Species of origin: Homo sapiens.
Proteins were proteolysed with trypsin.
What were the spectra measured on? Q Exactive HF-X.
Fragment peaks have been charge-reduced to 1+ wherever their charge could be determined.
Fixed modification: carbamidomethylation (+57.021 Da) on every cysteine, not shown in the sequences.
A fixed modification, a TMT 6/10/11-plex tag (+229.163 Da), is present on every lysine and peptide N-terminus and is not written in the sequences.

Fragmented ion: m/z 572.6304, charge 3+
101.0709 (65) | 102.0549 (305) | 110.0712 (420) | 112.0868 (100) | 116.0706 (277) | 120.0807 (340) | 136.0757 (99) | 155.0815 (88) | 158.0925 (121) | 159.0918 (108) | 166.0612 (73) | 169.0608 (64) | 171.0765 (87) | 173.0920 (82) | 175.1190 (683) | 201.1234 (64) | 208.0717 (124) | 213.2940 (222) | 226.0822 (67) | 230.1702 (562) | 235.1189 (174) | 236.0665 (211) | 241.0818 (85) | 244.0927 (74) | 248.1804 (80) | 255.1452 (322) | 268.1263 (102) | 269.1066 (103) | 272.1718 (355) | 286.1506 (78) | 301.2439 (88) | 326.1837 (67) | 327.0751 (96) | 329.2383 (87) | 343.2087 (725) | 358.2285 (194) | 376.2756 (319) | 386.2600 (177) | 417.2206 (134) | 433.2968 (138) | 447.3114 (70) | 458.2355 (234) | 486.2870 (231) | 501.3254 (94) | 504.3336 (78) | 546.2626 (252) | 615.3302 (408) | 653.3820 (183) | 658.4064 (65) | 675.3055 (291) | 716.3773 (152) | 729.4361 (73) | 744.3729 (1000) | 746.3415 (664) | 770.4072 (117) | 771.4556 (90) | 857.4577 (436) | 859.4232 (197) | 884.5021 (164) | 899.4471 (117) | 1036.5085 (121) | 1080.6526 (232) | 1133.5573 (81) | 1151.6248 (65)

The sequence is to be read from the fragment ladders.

The precursor is at m/z 572.6304, its charge is 3+, and its neutral mass is 1714.869 Da.

y series | from C-terminus | start H2O + H+ (19.018):
y1 175.1190: +156.1012 = R
y3 417.2206: +242.1016 = a gap that may be N + Q (this step gives no order)
y4 546.2626: +129.0420 = E
y5 675.3055: +129.0429 = E
y6 746.3415: +71.0360 = A
y7 859.4232: +113.0817 = L/I
From the last y ion to the whole peptide (MH+): 856.45 = a gap, left open

b fragments, read from the N-terminus, starting with one proton (1.007):
b1 358.2285: +357.2212 = Q with the terminal +229.16
b2 486.2870: +128.0585 = Q
b3 615.3302: +129.0432 = E
b4 744.3729: +129.0427 = E
b5 857.4577: +113.0848 = L/I

These steps get as far as QQEELLAEE[242.1016]R, leaving the gaps open. Leu and Ile weigh the same, so both are written L.

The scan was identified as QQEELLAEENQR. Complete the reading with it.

242.1016 Da is NQ, whose residues add up to 242.102.
Peptide mass: 1714.869 Da (calculated).

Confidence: 0.99
Fragment assignments:
101.0709 Imm-Q
102.0549 Imm-E
112.0868 Imm-R-NH3
158.0925 y1-NH3
175.1190 y1
230.1702 tag ion
286.1506 y2-NH3
358.2285 b1
417.2206 y3
486.2870 b2
546.2626 y4
615.3302 b3
675.3055 y5
716.3773 a4
744.3729 b4
746.3415 y6
857.4577 b5
859.4232 y7